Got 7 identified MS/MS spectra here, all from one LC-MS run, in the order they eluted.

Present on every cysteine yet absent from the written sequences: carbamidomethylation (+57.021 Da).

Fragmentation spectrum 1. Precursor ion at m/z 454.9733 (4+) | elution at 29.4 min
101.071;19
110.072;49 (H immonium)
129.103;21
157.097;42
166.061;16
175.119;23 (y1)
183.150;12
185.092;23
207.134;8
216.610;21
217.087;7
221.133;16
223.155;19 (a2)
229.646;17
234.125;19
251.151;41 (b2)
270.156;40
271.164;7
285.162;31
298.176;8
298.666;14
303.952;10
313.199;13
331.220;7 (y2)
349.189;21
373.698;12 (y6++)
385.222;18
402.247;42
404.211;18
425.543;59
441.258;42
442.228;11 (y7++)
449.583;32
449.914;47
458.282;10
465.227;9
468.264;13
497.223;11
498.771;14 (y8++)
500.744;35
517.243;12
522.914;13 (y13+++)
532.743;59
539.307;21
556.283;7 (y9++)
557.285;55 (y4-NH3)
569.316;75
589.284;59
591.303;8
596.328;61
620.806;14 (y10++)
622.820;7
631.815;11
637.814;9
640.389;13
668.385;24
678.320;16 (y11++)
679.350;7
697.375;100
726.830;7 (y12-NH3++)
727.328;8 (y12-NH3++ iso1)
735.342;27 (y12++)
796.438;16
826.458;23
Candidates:
* LHPNDEDIHTANERR 0.99
Error: +1.6 ppm; Cleavages seen: 10 of 14; Measured neutral mass: 1815.864 Da
Likely interfering peptide: RGVQQVTGHGGLR (3+), giving b3 = 313.199, y4 = 402.247, b4 = 441.258, y5 = 539.307, b5 = 569.316, y6 = 596.328, b6 = 668.385, y7 = 697.375, y8 = 796.438, b8 = 826.458

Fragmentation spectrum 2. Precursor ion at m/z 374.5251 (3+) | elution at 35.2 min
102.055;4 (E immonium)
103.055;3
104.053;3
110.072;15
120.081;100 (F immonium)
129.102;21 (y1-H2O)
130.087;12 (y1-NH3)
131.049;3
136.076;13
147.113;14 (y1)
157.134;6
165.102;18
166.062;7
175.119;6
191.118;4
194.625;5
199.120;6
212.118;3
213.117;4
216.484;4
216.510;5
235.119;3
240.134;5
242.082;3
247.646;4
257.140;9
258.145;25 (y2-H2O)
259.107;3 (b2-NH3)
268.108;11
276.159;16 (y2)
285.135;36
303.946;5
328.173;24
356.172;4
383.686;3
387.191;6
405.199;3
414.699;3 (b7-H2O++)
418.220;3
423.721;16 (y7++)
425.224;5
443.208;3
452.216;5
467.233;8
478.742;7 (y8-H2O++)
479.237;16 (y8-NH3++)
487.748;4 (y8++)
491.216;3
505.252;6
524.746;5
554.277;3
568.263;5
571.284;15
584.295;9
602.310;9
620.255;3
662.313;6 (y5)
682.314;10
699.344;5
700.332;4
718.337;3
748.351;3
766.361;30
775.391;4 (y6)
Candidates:
* FQALDRDEK 0.99
Error: +1.9 ppm; Cleavages seen: 6 of 8; Measured neutral mass: 1120.553 Da

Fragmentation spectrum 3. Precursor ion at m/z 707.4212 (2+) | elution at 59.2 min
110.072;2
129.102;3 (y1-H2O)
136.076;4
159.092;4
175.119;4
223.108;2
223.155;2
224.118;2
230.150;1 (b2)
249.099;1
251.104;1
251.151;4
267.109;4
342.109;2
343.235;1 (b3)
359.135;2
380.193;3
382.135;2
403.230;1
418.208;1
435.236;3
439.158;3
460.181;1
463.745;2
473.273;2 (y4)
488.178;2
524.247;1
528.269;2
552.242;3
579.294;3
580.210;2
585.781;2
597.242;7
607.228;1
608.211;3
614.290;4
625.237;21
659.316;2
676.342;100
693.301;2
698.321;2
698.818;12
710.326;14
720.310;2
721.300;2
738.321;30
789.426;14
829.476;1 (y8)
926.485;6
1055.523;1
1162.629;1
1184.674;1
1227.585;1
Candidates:
* TKLLEAAITPQTK 0.90
Error: +2.8 ppm; Cleavages seen: 4 of 12; Measured neutral mass: 1412.828 Da
Likely interfering peptide: WGDEHIPGSPYR (2+), giving y1 = 175.119, b3 = 359.135, y3 = 435.236, b4 = 488.178, b5 = 625.237, y6 = 676.342, b6 = 738.321, y7 = 789.426, y8 = 926.485, y9 = 1055.523, y11 = 1227.585

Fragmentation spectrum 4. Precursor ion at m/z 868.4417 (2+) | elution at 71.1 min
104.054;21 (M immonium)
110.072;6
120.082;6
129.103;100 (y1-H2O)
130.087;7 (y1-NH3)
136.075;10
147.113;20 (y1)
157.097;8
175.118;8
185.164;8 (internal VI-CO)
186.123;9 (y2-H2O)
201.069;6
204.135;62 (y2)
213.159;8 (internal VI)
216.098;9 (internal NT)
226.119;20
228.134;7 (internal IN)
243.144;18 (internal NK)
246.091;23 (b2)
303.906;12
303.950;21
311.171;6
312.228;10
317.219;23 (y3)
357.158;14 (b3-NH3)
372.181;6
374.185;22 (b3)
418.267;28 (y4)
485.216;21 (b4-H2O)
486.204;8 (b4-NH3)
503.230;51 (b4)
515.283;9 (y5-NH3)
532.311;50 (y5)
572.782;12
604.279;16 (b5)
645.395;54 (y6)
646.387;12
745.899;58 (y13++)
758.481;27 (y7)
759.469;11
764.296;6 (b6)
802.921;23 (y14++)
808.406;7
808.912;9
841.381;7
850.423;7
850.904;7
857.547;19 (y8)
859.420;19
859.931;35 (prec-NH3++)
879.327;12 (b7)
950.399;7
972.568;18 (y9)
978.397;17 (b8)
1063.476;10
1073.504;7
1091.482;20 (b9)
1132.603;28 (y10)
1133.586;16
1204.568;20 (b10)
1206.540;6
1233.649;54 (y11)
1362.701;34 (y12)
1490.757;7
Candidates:
* MNKETCDVIINTLGK 0.99
Error: +2.5 ppm; Cleavages seen: 14 of 14; Measured neutral mass: 1734.869 Da

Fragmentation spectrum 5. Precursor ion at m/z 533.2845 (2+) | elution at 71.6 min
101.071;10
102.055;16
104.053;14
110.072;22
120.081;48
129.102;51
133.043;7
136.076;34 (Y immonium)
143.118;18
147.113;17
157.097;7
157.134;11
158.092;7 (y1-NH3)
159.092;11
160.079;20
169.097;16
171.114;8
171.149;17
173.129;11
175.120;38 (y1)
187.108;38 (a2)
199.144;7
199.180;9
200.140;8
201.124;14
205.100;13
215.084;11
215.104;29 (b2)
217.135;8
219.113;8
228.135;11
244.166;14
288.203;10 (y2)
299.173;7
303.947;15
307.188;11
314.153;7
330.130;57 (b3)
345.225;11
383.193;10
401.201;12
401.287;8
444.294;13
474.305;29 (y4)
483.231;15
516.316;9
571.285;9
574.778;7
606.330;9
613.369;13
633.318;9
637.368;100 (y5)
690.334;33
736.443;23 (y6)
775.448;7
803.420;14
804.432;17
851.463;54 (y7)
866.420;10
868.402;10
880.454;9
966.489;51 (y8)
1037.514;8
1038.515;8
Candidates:
* VDDVYSVLR 0.99
Error: +4.0 ppm; Cleavages seen: 7 of 8; Measured neutral mass: 1064.554 Da

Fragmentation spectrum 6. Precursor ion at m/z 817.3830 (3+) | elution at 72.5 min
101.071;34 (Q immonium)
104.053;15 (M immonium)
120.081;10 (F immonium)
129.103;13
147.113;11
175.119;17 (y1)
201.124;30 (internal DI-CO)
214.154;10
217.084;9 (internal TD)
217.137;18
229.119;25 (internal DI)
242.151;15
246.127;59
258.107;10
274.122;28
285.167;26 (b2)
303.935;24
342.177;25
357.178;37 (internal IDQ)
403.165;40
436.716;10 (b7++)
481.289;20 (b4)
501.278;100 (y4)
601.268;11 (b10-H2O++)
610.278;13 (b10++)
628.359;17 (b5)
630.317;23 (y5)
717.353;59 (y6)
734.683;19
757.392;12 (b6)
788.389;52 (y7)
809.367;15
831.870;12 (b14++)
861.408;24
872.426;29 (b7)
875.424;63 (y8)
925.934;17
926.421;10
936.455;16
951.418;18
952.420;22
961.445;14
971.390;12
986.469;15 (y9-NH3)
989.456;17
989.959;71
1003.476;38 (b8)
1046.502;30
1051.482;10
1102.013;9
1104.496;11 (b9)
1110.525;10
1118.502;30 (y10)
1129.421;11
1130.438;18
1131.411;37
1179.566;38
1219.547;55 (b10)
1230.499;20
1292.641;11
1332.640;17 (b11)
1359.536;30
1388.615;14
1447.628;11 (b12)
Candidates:
* RQPVFEDMTDIDQSASEPQTR 0.99
Error: +3.8 ppm; Cleavages seen: 16 of 20; Measured neutral mass: 2449.127 Da

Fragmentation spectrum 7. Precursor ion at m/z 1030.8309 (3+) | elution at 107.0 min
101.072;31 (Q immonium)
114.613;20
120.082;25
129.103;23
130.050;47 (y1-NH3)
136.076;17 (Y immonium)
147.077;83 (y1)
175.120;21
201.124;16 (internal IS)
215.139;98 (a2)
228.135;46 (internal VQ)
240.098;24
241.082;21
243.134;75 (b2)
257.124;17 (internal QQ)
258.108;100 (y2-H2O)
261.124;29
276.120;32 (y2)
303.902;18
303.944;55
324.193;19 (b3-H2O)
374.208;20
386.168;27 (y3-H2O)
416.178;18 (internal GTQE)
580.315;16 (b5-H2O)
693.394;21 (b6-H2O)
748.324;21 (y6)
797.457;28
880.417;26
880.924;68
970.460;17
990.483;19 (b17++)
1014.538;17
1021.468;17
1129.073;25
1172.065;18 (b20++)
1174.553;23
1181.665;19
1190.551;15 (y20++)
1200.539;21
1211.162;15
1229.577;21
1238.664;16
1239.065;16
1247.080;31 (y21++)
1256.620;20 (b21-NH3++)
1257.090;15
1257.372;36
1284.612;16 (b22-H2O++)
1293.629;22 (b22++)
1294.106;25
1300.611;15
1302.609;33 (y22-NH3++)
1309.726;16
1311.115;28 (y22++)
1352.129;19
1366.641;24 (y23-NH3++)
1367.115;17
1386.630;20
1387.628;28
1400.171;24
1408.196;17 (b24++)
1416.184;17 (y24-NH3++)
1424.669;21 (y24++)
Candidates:
* EIVQQLIDEYHAATRPDYISWGTQEQ 0.90
Error: -0.7 ppm; Cleavages seen: 9 of 25; Measured neutral mass: 3089.471 Da

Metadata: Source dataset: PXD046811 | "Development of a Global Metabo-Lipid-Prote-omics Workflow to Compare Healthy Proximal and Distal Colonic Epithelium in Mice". The biological source of the sample is Mus musculus. Recorded for this sample: genotype: wild type; health: healthy. The protease here was trypsin. These are HCD spectra acquired on Q Exactive HF-X.